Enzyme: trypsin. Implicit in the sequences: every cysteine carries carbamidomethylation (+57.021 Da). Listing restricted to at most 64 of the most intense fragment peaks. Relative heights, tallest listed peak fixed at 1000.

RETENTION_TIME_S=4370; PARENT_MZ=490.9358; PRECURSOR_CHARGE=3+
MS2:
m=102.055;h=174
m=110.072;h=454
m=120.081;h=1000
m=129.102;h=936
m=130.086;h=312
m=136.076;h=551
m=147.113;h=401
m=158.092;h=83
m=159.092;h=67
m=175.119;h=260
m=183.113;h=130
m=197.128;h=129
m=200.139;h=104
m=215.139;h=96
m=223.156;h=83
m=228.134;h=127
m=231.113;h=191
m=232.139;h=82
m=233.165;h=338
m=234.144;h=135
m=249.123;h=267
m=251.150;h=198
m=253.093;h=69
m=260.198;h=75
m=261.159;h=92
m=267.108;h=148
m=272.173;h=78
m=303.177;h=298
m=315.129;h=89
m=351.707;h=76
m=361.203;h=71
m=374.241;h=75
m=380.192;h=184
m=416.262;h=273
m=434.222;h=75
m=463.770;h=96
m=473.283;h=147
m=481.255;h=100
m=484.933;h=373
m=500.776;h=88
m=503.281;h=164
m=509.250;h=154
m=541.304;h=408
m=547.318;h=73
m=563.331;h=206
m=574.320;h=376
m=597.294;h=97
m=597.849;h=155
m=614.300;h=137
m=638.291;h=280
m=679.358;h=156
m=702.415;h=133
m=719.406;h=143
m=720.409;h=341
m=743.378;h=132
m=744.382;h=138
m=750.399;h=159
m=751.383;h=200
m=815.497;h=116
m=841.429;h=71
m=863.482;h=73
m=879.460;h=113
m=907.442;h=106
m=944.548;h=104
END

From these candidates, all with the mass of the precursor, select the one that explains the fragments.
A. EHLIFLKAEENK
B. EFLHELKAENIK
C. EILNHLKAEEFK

Answer: B, EFLHELKAENIK.

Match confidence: firm
Fragment matches: a1 at 102.055, H immonium at 110.072, F immonium at 120.081, y1-H2O at 129.102, y1-NH3 at 130.086, y1 at 147.113, internal-KA at 200.139, internal-LH-CO at 223.156, internal-NI at 228.134, internal-FL-CO at 233.165, a2 at 249.123, internal-LH at 251.150, y2 at 260.198, internal-FL at 261.159, internal-HE at 267.108, internal-AEN at 315.129, y6²⁺ at 351.707, y9³⁺ at 361.203, y3 at 374.241, internal-LHE at 380.192, y8-H2O²⁺ at 463.770, prec-H2O³⁺ at 484.933, y4 at 503.281, b4-H2O at 509.250, y9²⁺ at 541.304, y5 at 574.320, b10-H2O²⁺ at 597.294, y10²⁺ at 597.849, b5-H2O at 638.291, y6 at 702.415, b6-H2O at 751.383, y7 at 815.497, b7-H2O at 879.460, y8 at 944.548